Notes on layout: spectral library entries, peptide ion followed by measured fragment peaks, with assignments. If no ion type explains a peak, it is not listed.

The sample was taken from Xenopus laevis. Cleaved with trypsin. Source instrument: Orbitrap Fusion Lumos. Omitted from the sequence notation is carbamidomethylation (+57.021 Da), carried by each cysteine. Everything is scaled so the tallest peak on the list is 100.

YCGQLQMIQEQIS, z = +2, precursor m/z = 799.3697
    101.071 89 "immonium Q"
    136.076 50 "immonium Y"
    201.124 22 "y2-H2O"
    219.133 91 "y2"
    324.101 49 "b2"
    346.119 47 "internal-CGQ"
    368.157 57 "internal-QEQ-H2O"
    371.194 32 "internal-IQE"
    373.190 64 "internal-LQM"
    386.167 71 "internal-QEQ"
    459.203 33 "y4-NH3"
    509.185 49 "b4"
    587.261 25 "y5-NH3"
    622.266 48 "b5"
    750.324 69 "b6"
    864.332 43 "b7-NH3"
    881.366 100 "b7"
    994.453 77 "b8"
    1122.497 42 "b9"
Confidence in the match: firm